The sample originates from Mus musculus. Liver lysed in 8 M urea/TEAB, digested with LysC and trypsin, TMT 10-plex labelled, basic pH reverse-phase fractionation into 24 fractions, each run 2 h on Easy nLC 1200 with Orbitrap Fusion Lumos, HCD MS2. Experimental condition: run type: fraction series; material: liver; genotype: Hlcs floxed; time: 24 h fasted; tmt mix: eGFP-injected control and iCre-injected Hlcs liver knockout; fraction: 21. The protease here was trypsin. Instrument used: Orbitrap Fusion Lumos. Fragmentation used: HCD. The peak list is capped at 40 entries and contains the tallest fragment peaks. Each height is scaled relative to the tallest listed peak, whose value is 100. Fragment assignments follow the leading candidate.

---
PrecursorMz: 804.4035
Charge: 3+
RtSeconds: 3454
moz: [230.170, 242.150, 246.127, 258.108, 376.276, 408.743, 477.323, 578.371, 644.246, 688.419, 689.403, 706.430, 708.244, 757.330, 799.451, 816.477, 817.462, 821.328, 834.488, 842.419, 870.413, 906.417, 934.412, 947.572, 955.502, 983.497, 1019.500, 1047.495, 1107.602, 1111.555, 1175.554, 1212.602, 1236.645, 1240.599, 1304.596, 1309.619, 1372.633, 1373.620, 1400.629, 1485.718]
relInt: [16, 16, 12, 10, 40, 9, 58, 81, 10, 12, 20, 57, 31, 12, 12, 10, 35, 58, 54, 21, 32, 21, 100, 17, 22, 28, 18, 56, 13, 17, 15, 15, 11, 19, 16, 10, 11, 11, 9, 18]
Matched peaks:
m/z 376.276: y1
m/z 477.323: y2
m/z 578.371: y3
m/z 706.430: y4
m/z 834.488: y5
m/z 947.572: y6
m/z 1107.602: y7
m/z 1236.645: y8
m/z 708.244: b5
m/z 821.328: b6
m/z 934.412: b7
m/z 1047.495: b8
m/z 1175.554: b9
m/z 1304.596: b10
m/z 688.419: y4-H2O
m/z 689.403: y4-NH3
m/z 816.477: y5-H2O
m/z 817.462: y5-NH3
m/z 408.743: y5-H2O++
m/z 644.246: b5-CH4SO
m/z 757.330: b6-CH4SO
m/z 870.413: b7-CH4SO
m/z 983.497: b8-CH4SO
m/z 1111.555: b9-CH4SO
m/z 1240.599: b10-CH4SO
m/z 1400.629: b11-CH4SO
m/z 906.417: a7
m/z 1019.500: a8
m/z 242.150: int. LQ
m/z 258.108: int. QE
m/z 230.170: cleaved tag
Possible peptides:
#1 M[Oxidation]RDC[Carbamidomethyl]ELLLQEC[Carbamidomethyl]IQQTTK[TMT6plex]	99%
Explained intensity: 87%; Bond coverage: 12 of 16; From protein: SEC14-like protein 2 (Sec14l2, Q99J08); Observed mass: 2410.189 Da; Residues the ladder does not order: M1-E5